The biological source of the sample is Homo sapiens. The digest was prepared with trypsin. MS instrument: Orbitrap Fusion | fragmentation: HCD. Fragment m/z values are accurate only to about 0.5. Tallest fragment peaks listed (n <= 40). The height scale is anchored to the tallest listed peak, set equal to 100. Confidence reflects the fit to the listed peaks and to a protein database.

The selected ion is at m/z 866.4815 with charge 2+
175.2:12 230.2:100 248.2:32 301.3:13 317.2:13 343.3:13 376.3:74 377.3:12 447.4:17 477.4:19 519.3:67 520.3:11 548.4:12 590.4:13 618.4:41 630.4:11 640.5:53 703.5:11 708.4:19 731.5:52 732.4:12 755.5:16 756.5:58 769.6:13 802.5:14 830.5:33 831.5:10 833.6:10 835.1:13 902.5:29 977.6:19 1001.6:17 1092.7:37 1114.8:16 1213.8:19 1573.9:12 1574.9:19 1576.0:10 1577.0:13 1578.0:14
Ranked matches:
  [TMT6plex]-SSDVLVFDYTK[TMT6plex]: 99%
PTMs: a TMT 6/10/11-plex tag on the N-terminus and a TMT 6/10/11-plex tag on K11; Calculated monoisotopic mass: 1730.9496 Da; Mass error: -0.7 ppm; Share of listed intensity explained: 61%; Bonds covered: 8 of 10; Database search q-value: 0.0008
Identified fragments: y1 or a2 376.3 | b3 519.3 | y3 640.5 | b5 731.5 | b4 618.4 | b8 1092.7 | b6 830.5 | y5 902.5 | y8 1213.8 | y10^2+ 708.4 | b7 977.6 | y2 477.4 | y6 1001.6 | y4 755.5 | y7 1114.8 | a6 802.5 | a4 590.4 | b1 317.2 | b5 isotope 732.4 | a5 703.5 | b3 isotope 520.3 | b6 isotope 831.5